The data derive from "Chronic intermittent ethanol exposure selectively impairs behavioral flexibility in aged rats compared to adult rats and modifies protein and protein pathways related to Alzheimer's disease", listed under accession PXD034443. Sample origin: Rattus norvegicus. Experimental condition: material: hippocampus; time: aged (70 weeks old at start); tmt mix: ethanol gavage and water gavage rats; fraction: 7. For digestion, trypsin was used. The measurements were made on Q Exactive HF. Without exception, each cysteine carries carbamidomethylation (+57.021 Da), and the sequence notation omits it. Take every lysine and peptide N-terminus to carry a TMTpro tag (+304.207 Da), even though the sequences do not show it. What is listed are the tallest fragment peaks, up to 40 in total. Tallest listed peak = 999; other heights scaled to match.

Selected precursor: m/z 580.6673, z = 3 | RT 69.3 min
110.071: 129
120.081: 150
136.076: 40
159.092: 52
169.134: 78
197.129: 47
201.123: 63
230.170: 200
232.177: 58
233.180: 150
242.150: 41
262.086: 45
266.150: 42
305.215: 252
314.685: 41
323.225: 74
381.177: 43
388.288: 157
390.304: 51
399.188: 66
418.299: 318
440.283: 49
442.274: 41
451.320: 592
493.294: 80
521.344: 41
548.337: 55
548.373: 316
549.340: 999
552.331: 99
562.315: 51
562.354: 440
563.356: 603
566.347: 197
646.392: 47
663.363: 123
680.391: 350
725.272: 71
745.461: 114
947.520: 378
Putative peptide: LMPVSDINDK
Reliability: 99%
PTMs: only the fixed ones
Theoretical neutral mass: 1738.9785 Da
Precursor error: +0.9 ppm
Explained intensity: 55%
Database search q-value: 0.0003
Source protein: Amidophosphoribosyltransferase (Ppat, P35433)
Stretches of unproven order: S5-D6
Matched peaks: 169.13 (int(PV-28)); 197.13 (int(PV)); 305.22 (whole tag); 390.30 (a1); 399.19 (int(PVSD)); 418.30 (b1); 451.32 (y1); 521.34 (a2); 548.34 (y2-18); 549.34 (b2); 566.35 (y2); 646.39 (b3); 663.36 (y3-17); 680.39 (y3); 745.46 (b4); 947.52 (b6)